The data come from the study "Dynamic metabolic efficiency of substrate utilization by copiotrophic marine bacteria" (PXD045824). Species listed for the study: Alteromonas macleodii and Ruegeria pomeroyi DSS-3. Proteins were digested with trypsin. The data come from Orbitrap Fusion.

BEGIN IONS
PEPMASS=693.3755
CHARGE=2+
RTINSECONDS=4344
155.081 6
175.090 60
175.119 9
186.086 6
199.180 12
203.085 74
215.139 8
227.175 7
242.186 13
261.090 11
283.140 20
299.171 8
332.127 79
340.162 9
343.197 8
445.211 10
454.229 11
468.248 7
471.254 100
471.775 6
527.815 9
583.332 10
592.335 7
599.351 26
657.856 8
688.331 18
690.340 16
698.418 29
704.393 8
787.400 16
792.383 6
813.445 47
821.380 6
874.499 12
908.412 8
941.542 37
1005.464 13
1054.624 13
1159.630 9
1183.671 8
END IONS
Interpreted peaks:
471.254  y5
599.351  y6
698.418  y7
813.445  y8
941.542  y9
1054.624  y10
527.815  y10++
1183.671  y11
592.335  y11++
657.856  y12++
203.085  b2
332.127  b3
445.211  b4
688.331  b6
787.400  b7
299.171  y3-H2O
454.229  y5-NH3
583.332  y11-H2O++
175.090  a2
155.081  int. PG
186.086  int. GQ
242.186  int. LK
261.090  int. ME
283.140  int. PGQ
340.162  int. PGQG
343.197  int. KDV
Proposed peptide: AMELKDVKPGQGL
P(correct): 99%
Runners-up: -
Modifications: none; Protein: NADH-quinone oxidoreductase subunit J (nuoJ, Q5LPT2); Protein positions: 188-200; Protein's organism: Ruegeria pomeroyi; Stretches of unproven order: P9-L13